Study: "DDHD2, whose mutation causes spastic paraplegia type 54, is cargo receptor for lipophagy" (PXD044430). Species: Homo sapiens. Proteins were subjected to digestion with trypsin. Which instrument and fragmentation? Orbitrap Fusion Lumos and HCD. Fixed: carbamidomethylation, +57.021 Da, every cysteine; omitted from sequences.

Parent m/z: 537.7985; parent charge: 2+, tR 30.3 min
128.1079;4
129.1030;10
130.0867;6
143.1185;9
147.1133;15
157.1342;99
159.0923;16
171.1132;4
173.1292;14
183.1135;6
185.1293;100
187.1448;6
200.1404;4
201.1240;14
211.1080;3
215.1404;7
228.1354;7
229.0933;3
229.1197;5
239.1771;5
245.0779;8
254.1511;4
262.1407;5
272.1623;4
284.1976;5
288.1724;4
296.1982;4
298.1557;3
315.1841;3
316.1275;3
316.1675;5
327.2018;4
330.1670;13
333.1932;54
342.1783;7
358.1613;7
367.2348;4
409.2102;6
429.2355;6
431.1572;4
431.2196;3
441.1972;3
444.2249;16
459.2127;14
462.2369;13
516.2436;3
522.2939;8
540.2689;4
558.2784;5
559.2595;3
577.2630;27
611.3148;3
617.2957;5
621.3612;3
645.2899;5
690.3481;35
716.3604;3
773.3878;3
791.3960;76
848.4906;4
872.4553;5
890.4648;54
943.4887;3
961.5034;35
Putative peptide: LAVTLDEWK 0.99
Elemental formula: C50H79N11O15; Monoisotopic mass: 1073.5757 Da; Error: +6.3 ppm; Bonds covered: 8 of 8; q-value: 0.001; Protein: Triacylglycerol hydrolase DDHD2 (DDHD2, O94830); Neutral mass: 1073.582 Da; Cleavage: one end was not made by the enzyme; Residues the ladder does not order: none
Explained peaks:
128.1079;4 "none"
129.1030;10 "y1-H2O"
130.0867;6 "y1-NH3"
143.1185;9 "int. AV-CO"
147.1133;15 "y1"
157.1342;99 "a2"
159.0923;16 "immonium W"
171.1132;4 "int. AV"
173.1292;14 "int. VT-CO"
183.1135;6 "int. VT-H2O"
185.1293;100 "b2"
187.1448;6 "int. TL-CO"
200.1404;4 "none"
201.1240;14 "int. VT"
211.1080;3 "none"
215.1404;7 "int. TL"
228.1354;7 "none"
229.0933;3 "none"
229.1197;5 "int. LD"
239.1771;5 "none"
245.0779;8 "int. DE"
254.1511;4 "int. AVT-H2O"
262.1407;5 "none"
272.1623;4 "int. AVT"
284.1976;5 "b3"
288.1724;4 "none"
296.1982;4 "none"
298.1557;3 "none"
315.1841;3 "y2-H2O"
316.1275;3 "int. EW"
316.1675;5 "y2-NH3"
327.2018;4 "none"
330.1670;13 "int. TLD"
333.1932;54 "y2"
342.1783;7 "none"
358.1613;7 "int. LDE"
367.2348;4 "b4-H2O"
409.2102;6 "none"
429.2355;6 "int. VTLD"
431.1572;4 "int. DEW"
431.2196;3 "none"
441.1972;3 "none"
444.2249;16 "y3-H2O"
459.2127;14 "int. TLDE"
462.2369;13 "y3"
516.2436;3 "none"
522.2939;8 "none"
540.2689;4 "none"
558.2784;5 "none"
559.2595;3 "none"
577.2630;27 "y4"
611.3148;3 "none"
617.2957;5 "none"
621.3612;3 "none"
645.2899;5 "none"
690.3481;35 "y5"
716.3604;3 "none"
773.3878;3 "y6-H2O"
791.3960;76 "y6"
848.4906;4 "none"
872.4553;5 "y7-H2O"
890.4648;54 "y7"
943.4887;3 "y8-H2O"
961.5034;35 "y8"